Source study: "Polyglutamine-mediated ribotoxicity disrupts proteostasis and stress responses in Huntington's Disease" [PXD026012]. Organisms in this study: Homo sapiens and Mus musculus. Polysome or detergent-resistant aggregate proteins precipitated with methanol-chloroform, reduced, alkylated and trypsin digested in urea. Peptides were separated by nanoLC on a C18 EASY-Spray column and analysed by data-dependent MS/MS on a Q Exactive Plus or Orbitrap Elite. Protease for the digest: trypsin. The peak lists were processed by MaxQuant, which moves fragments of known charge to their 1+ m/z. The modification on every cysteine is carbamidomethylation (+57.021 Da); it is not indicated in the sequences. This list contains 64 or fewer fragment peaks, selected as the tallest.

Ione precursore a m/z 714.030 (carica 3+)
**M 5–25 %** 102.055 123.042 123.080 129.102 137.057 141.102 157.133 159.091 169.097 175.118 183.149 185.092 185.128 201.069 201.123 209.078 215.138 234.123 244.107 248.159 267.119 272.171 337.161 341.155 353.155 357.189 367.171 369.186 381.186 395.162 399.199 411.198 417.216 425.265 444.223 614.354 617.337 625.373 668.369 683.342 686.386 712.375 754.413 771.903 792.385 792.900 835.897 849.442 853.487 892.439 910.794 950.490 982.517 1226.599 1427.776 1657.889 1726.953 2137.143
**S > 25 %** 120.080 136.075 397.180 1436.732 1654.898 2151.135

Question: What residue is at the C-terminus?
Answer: R, arginine.

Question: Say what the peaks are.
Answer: {"175.118": "y1 +R", "425.265": "y3 +HL", "625.373": "y5 +SL", "754.413": "y6 +E", "853.487": "y7 +V", "982.517": "y8 +E", "1226.599": "y10 +DE", "1436.732": "y12 +PI", "792.385": "y13++ +M(+15.99)", "835.897": "y14++ +S", "892.439": "y15++ +L", "244.107": "b2 +WG", "357.189": "b3 +L", "102.055": "imm(E)", "159.091": "imm(W)"}

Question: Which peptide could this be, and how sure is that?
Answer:
#1 WGLLSM(+15.99)PIDEEVESLHLR (99%)

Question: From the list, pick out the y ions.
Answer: y1, y3, y5, y6, y7, y8, y10, y12, y13, y14 and y15.

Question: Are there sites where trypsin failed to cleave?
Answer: No missed sites.